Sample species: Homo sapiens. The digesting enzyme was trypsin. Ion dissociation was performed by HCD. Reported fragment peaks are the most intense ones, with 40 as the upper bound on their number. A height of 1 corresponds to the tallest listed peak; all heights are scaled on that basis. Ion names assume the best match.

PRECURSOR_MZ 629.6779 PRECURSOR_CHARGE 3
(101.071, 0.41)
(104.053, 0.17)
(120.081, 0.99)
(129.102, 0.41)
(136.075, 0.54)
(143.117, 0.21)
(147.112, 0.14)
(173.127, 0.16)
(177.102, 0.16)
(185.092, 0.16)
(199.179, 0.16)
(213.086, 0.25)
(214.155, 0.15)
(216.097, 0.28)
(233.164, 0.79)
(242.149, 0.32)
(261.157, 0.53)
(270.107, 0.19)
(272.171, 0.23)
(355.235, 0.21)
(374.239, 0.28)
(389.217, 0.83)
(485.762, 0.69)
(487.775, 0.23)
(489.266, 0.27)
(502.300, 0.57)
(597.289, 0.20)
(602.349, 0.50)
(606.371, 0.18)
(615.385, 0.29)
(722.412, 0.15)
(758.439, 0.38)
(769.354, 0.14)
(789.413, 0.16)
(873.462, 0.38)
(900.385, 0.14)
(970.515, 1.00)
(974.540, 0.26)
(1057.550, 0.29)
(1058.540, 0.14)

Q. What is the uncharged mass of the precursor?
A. Multiplying (m/z − 1.00728) by 3 gives a neutral mass of 1886.012 Da.

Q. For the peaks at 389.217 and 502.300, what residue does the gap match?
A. Peak-to-peak difference 113.083; matches leucine or isoleucine (L/I), residue mass 113.084.

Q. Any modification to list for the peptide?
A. The answer is no.

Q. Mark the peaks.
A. 970.515 y9, 120.081 Imm-F, 389.217 b3, 233.164 a2, 485.762 y9++, 502.300 b4, 261.157 b2, 602.349 y5, 129.102 y1-H2O, 101.071 Imm-Q, 758.439 y7, 873.462 y8, 242.149 internal-IQ, 1057.550 y10, 615.385 b5, 216.097 internal-SQ, 374.239 y3, 489.266 y4, 213.086 internal-PD, 355.235 internal-IQL, 597.289 internal-PDGVLD, 270.107 internal-PDG, 185.092 internal-SP, 214.155 internal-IQ-CO, 147.112 y1

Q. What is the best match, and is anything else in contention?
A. FIQLLSQSPDGVLDLNK
Certainty: 0.99

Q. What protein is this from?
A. Transcription factor E2F3 (E2F3, O00716), residues 190 to 206.

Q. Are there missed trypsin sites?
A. The peptide contains none.

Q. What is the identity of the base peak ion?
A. The signal at m/z 970.515 is annotated y9: the last 9 residues (PDGVLDLNK), charge 1+.

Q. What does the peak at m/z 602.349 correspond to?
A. At m/z 602.349: y5, corresponding to the last 5 residues (LDLNK), charge 1+.